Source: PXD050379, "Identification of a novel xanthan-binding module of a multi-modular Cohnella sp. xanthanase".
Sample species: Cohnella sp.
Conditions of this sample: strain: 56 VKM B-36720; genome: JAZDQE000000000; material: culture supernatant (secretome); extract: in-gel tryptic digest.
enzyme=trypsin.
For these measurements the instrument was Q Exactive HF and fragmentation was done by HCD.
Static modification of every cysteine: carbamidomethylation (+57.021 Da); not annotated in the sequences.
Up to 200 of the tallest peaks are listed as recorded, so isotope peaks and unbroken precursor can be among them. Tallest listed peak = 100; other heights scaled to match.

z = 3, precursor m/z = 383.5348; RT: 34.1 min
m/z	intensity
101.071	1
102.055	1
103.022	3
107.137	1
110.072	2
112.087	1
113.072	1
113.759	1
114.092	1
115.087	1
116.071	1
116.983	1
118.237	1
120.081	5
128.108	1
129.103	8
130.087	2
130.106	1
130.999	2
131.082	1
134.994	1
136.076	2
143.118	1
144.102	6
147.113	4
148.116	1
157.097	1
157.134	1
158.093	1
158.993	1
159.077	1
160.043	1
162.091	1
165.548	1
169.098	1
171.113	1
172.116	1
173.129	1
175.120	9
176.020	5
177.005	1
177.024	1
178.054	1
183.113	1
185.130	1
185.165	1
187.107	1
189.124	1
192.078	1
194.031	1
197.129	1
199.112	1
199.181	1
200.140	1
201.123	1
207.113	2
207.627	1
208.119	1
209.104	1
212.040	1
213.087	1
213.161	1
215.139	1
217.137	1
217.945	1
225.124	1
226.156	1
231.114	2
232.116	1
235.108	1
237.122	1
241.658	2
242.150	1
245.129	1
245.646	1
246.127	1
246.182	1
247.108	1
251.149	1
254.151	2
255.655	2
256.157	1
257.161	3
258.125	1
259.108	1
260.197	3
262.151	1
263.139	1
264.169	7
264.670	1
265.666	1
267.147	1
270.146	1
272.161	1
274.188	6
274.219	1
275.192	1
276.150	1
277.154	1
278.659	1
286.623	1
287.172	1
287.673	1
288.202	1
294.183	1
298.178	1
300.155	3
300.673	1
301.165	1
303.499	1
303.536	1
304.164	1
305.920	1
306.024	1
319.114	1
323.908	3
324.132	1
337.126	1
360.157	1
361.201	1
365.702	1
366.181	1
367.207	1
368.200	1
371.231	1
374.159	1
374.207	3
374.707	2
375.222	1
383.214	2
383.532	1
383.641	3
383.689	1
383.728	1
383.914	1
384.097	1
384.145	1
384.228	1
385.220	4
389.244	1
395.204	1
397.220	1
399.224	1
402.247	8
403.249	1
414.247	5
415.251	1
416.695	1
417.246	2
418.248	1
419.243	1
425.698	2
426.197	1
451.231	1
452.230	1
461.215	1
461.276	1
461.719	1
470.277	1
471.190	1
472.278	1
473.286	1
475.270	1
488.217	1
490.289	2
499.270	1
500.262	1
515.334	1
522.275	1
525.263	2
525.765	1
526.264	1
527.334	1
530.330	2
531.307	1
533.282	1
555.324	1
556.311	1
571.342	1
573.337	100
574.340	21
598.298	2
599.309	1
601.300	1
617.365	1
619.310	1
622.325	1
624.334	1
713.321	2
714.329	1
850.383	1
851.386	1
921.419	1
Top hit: VKAHDFFER, probability 90%
PTMs: none | Monoisotopic mass: 1147.5774 Da | Precursor mass error: +4.5 ppm | Matched intensity: 12% | Backbone bonds with an ion: 8 of 8 | Observed mass: 1147.583 Da | Order not shown by the fragments: none
Marked peaks: y1 175.120, y2 304.164, y3 451.231, y4 598.298, y5 713.321, y6 850.383, y6++ 425.698, y7 921.419, y7++ 461.215, y8++ 525.263, b5++ 276.150, y1-NH3 158.093, y6-H2O++ 416.695, b4-NH3 419.243, b5-H2O 533.282, b5-H2O++ 267.147, precursor+++ 383.532, immonium E 102.055, immonium H 110.072, immonium R-NH3 112.087, immonium F 120.081, y6++ iso1 426.197, y3 iso1 452.230, y7++ iso1 461.719, y8++ iso1 525.765, y8++ iso2 526.264, y5 iso1 714.329, y6 iso1 851.386